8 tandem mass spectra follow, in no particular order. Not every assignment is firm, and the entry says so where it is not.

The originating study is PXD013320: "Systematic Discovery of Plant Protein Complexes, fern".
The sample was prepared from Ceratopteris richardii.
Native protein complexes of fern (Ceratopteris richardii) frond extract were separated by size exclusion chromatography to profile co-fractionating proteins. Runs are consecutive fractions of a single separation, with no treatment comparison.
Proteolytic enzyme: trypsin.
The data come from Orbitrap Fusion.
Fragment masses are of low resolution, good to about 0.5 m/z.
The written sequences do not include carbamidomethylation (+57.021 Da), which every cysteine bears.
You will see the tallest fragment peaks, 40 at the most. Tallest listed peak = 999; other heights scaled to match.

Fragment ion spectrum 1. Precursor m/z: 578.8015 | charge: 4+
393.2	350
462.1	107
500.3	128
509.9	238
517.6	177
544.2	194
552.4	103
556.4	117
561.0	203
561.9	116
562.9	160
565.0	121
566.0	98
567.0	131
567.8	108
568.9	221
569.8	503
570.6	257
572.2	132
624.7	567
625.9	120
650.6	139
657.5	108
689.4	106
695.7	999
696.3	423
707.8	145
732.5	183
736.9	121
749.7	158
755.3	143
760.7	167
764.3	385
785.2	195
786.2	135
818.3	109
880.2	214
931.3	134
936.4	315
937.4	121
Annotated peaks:
ion	m/z
y7++	393.2
y4	462.1
y14+++	544.2
y16+++	624.7
y18+++	695.7
b12++	707.8
b13++	764.3
y15++	880.2
y16++	936.4
Possible identities: {"VQNVIEMPHNDHLPLIEASR": "highly likely"}
Error: +1.1 ppm
Observed mass: 2311.177 Da

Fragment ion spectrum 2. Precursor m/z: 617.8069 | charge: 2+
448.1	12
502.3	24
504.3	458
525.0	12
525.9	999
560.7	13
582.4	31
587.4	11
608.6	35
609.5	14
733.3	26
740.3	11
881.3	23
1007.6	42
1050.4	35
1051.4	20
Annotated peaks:
ion	m/z
y4	448.1
b5	502.3
y10++	525.9
y11++	582.4
p-H2O++	608.6
y7	733.3
y10	1050.4
y10 13C	1051.4
Possible identities: {"ALPGYLGDDASR": "highly likely"}
Error: +0.2 ppm
Observed mass: 1233.599 Da

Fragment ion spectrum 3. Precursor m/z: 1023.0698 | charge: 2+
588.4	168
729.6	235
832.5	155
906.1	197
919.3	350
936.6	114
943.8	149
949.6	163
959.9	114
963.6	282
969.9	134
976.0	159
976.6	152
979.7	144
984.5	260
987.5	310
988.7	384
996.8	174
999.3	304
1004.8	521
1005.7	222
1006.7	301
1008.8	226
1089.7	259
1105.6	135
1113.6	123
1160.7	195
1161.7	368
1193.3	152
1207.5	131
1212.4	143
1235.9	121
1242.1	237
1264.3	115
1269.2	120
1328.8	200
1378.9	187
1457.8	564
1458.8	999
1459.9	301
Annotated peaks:
ion	m/z
b5	588.4
y15++	729.6
y8	832.5
y11	1089.7
y12	1160.7
y15	1457.8
Possible identities: {"LIDFVPTVAGLSLADAPAFK": "highly likely"}
Error: +0.3 ppm
Observed mass: 2044.125 Da

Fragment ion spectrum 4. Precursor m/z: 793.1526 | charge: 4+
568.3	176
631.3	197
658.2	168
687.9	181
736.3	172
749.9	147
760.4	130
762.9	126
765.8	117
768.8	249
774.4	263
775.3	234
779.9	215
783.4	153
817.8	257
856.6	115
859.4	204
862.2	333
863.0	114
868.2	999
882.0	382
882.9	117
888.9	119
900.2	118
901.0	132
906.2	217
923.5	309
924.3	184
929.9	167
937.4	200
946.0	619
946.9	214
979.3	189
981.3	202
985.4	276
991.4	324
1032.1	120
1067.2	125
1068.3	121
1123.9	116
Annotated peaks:
ion	m/z
b6	568.3
y22+++	749.9
y23+++ or b16++	768.8
y15++	774.4
y16++	817.8
y26+++	868.2
y17++	882.0
b10	923.5
b10 13C	924.3
y18++	946.0
y30+++ or b20-H2O++	991.4
y20++	1032.1
y22++	1123.9
Possible identities: {"VVAIANPSNGPSTAQQSDYVAAISSLHSATGR": "highly likely"}
Error: +0.4 ppm
Observed mass: 3168.581 Da

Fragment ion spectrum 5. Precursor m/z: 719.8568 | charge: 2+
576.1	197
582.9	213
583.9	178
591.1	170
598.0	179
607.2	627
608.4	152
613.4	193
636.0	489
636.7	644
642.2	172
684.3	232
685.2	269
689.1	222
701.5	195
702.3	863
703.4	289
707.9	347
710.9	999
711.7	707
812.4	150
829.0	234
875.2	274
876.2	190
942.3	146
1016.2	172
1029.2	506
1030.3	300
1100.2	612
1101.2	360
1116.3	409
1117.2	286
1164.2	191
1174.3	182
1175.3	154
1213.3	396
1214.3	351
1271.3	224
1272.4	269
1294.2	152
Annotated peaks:
ion	m/z
y5	576.1
y6	689.1
p-H2O++	710.9
y8	875.2
y8 13C	876.2
y11	1174.3
y11 13C	1175.3
Possible identities: {"YTVSLDALDEANK": "highly likely"}
Error: +0.2 ppm
Observed mass: 1437.699 Da

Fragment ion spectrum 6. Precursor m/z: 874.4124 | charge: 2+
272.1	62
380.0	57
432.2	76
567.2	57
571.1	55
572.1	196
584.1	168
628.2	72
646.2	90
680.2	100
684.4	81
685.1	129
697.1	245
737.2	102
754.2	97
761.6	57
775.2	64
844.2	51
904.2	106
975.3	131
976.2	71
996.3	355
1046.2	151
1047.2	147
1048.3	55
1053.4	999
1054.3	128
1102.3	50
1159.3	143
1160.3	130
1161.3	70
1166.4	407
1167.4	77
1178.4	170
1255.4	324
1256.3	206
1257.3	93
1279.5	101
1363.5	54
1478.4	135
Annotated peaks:
ion	m/z
y4	432.2
b6-H2O	571.1
b7-NH3	685.1
y7	775.2
b9	844.2
y8	904.2
y9	975.3
y9 13C	976.2
y10	1046.2
y11	1159.3
y11 13C	1160.3
y12-NH3	1255.4
y12-NH3 13C	1256.3
Possible identities: {"ESGMAIIAAEDLDDAAR": "highly likely"}
Error: +0.5 ppm
Observed mass: 1746.810 Da

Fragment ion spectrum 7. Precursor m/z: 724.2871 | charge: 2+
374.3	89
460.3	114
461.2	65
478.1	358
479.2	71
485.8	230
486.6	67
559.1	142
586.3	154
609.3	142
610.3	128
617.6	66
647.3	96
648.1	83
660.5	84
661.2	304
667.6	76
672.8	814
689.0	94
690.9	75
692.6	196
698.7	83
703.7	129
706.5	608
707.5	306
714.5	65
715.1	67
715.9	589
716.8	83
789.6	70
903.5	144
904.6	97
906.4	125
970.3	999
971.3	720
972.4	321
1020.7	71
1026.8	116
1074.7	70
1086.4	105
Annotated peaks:
ion	m/z
b5-H2O	460.3
b5	478.1
b5 13C	479.2
y8++	485.8
y11++	660.5
y12++	689.0
y8	970.3
y8 13C	971.3
Possible identities: {"AGFSDPGM(+15.99)DM(+15.99)MTR": "about even", "AGFSDPGM(+15.99)DMM(+15.99)TR": "less likely", "AGFSDPGMDM(+15.99)M(+15.99)TR": "less likely"}
Positional isomers that this scan does not fully resolve.
Observed mass: 1446.560 Da

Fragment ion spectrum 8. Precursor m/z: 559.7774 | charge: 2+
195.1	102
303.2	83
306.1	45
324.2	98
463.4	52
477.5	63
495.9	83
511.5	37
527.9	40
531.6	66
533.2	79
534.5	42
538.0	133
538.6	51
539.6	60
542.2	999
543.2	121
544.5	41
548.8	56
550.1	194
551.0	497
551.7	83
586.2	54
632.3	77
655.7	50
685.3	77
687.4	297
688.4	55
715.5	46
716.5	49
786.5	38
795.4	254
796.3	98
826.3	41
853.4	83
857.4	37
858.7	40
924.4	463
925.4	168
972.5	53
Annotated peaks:
ion	m/z
b2	195.1
b3-H2O	306.1
b3	324.2
y5	533.2
p-H2O++	551.0
p-NH3++	551.7
b5	586.2
y6	632.3
b6	685.3
b7	786.5
y7	795.4
y7 13C	796.3
b8	857.4
y8	924.4
y8 13C	925.4
b9	972.5
Possible identities: {"GHEYVVTADK": "almost certain"}
Error: -0.1 ppm
Observed mass: 1117.540 Da